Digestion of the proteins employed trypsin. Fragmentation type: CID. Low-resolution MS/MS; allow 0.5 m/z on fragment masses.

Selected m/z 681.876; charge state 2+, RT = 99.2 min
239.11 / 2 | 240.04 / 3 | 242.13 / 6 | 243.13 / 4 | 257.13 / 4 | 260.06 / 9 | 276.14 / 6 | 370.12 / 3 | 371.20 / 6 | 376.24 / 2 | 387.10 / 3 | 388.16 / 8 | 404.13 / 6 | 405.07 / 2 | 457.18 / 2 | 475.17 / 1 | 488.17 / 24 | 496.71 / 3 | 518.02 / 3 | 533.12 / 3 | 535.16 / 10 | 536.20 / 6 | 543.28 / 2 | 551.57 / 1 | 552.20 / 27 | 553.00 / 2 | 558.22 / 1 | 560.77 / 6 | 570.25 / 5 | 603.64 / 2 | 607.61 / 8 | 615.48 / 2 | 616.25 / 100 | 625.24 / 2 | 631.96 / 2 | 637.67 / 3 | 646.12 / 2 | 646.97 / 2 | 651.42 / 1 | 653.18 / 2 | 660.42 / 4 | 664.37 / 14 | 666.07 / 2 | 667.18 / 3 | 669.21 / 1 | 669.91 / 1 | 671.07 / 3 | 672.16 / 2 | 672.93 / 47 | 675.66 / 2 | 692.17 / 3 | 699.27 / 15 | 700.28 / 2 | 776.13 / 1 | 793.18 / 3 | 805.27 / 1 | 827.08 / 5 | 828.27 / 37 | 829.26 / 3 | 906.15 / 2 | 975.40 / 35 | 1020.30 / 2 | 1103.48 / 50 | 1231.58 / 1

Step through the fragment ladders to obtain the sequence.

Precursor m/z 681.876, charge 2+, neutral mass 1361.737 Da.

y ladder as read from the C-terminus, with water plus a proton (19.018) as the base:
y2 260.06: +241.04 = a mass that would fit L/I + Q
y3 388.16: +128.10 = Q
y4 535.16: +147.00 = F
y5 664.37: +129.21 = E
y6 793.18: +128.81 = E
Last y -> MH+ (whole peptide): 569.56 = unidentified residues

b series, N-terminal end first, starting from the mass of a proton (1.007):
b? 570.25: +569.24 = unidentified residues
b? 699.27: +129.02 = E
b? 828.27: +129.00 = E
b? 975.40: +147.13 = F
b? 1103.48: +128.08 = Q
b? 1231.58: +128.10 = Q
The whole peptide (MH+ - H2O) lies 113.15 above the last b ion, matching L/I

Combined: [569.24 Da]EEFQQL. These steps give only the mass of each gap. Leu and Ile weigh the same, so both are written L.

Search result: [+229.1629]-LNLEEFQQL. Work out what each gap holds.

- [+229.1629]-LNL: calculated 569.374, observed 569.24
Whole peptide: calculated 1361.739 Da, measured 1361.737.

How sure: 99%
Matched peaks: 242.13 = y2-H2O | 260.06 = y2 | 370.12 = y3-H2O | 371.20 = y3-NH3 | 388.16 = y3 | 535.16 = y4 | 552.20 = b3-H2O | 553.00 = b3-H2O isotope | 570.25 = b3 | 664.37 = y5 | 672.93 = p-H2O++ | 699.27 = b4 | 700.28 = b4 isotope | 793.18 = y6 | 828.27 = b5 | 829.26 = b5 isotope | 975.40 = b6 | 1103.48 = b7 | 1231.58 = b8